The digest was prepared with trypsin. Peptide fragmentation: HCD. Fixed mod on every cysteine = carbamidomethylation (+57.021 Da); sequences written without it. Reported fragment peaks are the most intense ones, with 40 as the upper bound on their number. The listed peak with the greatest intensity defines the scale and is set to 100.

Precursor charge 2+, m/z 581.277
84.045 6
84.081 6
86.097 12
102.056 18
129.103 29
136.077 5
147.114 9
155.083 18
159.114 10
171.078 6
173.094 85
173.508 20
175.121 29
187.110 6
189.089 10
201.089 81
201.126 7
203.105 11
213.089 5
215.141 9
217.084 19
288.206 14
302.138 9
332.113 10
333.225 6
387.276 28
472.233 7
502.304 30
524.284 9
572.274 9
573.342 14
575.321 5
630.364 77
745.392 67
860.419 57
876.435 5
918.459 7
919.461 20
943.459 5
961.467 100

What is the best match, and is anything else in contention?
AETDDGADVIR
ID confidence: 0.99
Alternatives: none

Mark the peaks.
175.12 → y1 +R
288.21 → y2 +I
387.28 → y3 +V
502.30 → y4 +D
573.34 → y5 +A
630.36 → y6 +G
745.39 → y7 +D
860.42 → y8 +D
961.47 → y9 +T
201.09 → b2 +AE
302.14 → b3 +T
943.46 → y9-H2O
472.23 → y9-H2O++
173.09 → a2
572.27 → parent-H2O++
189.09 → internal TD-CO
217.08 → internal TD
332.11 → internal TDD
84.05 → immonium E-H2O
86.10 → immonium L/I
102.06 → immonium E